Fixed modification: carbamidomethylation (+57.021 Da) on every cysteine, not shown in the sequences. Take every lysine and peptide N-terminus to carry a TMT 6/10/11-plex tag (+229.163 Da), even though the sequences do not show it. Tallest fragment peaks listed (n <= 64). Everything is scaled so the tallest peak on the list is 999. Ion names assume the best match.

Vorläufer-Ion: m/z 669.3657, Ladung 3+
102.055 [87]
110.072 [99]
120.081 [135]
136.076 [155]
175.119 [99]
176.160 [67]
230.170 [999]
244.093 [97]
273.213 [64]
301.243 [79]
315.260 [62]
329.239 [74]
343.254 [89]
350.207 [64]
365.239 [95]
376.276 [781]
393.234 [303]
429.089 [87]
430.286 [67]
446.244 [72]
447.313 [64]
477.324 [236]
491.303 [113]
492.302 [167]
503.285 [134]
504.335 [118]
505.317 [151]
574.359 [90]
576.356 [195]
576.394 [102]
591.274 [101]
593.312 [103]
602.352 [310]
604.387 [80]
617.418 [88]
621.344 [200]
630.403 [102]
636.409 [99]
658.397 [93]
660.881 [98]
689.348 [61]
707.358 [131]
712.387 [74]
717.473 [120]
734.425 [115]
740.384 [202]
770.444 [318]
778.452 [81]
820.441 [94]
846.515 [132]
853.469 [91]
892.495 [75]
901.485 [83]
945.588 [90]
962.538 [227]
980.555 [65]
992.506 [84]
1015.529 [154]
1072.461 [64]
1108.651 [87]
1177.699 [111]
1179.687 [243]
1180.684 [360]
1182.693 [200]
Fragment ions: {"376.276": "y1", "477.324": "y2", "576.394": "y3", "778.452": "y5", "892.495": "y6", "343.254": "b1", "503.285": "b2", "602.352": "b3", "770.444": "b5", "901.485": "b6", "1015.529": "b7", "315.260": "a1", "574.359": "a3", "230.170": "whole tag"}
Sequences that fit:
1. LCVPAMNVNDSVTK (confident)
PTMs: only the fixed ones
Chemical formula: C80[13C]8H150N20[15N]2O26S2
Calculated mass: 2005.0742 Da
Matched intensity: 37%
Cleavages seen: 11 of 13

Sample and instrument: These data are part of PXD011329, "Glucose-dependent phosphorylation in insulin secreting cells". The sample originates from Rattus norvegicus. Sample details: strain: INS-1E; material: cell lysate; medium: Krebs-Ringer bicarbonate HEPES buffer; multiplexed conditions: high glucose 16.7 mM and low glucose 2.5 mM at 5, 30 and 60 min. The digesting enzyme was trypsin. For these measurements the instrument was LTQ Orbitrap Elite.